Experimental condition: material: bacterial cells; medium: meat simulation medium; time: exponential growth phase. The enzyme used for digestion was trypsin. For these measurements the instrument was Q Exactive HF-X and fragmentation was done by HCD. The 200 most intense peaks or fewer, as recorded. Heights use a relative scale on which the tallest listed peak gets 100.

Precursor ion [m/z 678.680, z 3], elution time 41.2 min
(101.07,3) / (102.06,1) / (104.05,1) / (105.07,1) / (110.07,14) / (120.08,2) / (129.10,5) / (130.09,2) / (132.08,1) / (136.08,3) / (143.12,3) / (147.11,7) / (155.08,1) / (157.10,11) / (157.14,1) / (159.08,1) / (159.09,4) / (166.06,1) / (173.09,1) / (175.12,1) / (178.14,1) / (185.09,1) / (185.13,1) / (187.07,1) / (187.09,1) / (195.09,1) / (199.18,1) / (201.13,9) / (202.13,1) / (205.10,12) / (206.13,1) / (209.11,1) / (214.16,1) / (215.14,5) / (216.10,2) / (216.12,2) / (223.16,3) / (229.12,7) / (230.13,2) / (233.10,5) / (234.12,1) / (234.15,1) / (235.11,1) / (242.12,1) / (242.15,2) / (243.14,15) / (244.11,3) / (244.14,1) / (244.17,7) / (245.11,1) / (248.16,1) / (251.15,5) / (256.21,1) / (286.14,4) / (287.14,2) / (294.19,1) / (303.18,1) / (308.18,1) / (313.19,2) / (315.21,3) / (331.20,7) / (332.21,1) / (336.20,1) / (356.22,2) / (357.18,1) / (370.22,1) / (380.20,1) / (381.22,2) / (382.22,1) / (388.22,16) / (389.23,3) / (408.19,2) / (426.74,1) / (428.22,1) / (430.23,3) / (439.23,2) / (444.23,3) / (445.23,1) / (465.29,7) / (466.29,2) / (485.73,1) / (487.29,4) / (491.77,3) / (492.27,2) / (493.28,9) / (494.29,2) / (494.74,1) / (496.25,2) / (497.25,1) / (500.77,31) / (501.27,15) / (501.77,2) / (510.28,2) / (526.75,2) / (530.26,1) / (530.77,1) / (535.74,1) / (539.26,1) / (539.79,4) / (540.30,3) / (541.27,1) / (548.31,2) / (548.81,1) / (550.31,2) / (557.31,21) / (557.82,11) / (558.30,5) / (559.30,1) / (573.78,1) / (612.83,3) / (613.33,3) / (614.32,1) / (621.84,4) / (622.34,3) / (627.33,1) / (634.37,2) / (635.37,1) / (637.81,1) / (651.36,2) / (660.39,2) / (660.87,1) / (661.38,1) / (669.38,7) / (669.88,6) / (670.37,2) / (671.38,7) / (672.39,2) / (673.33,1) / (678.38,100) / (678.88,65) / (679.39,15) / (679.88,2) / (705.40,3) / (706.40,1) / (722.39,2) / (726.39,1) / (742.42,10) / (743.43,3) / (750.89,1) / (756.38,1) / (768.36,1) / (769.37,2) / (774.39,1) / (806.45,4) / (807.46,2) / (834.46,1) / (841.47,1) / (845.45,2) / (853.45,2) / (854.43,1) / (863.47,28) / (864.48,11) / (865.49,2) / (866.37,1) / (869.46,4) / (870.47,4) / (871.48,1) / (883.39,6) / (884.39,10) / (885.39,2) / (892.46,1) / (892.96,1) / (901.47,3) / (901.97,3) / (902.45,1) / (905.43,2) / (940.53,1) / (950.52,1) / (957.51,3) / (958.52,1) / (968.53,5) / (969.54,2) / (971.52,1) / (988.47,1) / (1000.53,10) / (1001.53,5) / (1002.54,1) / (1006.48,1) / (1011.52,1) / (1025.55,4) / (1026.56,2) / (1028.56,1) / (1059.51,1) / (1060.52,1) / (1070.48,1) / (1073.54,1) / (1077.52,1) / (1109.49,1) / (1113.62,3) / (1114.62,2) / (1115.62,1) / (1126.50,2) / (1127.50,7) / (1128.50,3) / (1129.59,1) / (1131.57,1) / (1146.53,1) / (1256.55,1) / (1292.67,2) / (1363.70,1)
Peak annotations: 101.07 immonium Q, 104.05 immonium M, 110.07 immonium H, 129.10 y1-H2O+, 130.09 y1-NH3+, 136.08 immonium Y, 147.11 y1+, 205.10 a2+, 233.10 b2+, 244.17 y2+, 308.18 internal VHA, 313.19 internal QAL, 315.21 y3+, 336.20 y6++, 357.18 internal LQD, 426.74 y8-H2O++, 428.22 internal ALQD, 430.23 y4+, 494.74 b9-H2O++, 530.26 b10-H2O++, 539.26 b10++, 541.27 y5-NH3+, 558.30 y5+, 573.78 b11-H2O++, 637.81 b12-H2O++, 671.38 y6+, 672.39 y6+ isotope, 673.33 b13-H2O++, 742.42 y7+, 743.43 y7+ isotope, 750.89 y14++, 853.45 y8-NH3+, 870.47 y8+, 871.48 y8+ isotope, 892.46 y17-H2O++, 892.96 y17-H2O++ isotope, 901.47 y17++, 901.97 y17++ isotope, 905.43 b8+, 957.51 y9+, 958.52 y9+ isotope, 988.47 b9-H2O+, 1006.48 b9+, 1011.52 y10-NH3+, 1028.56 y10+, 1059.51 b10-H2O+, 1060.52 b10-H2O+ isotope, 1077.52 b10+, 1129.59 y11+, 1146.53 b11-H2O+, 1292.67 y12+, 1363.70 y13+
Best hit: TMTTVHAYTASQALQDAPK (firm)
PTMs: none
Molecular formula: C87H140N24O30S
Share of listed intensity explained: 18%
Bonds covered: 15 of 18
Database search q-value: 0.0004
Neutral mass: 2033.018 Da
Peptide ends: one end was not made by the enzyme
Order taken from the database: T1-M2, T3-V5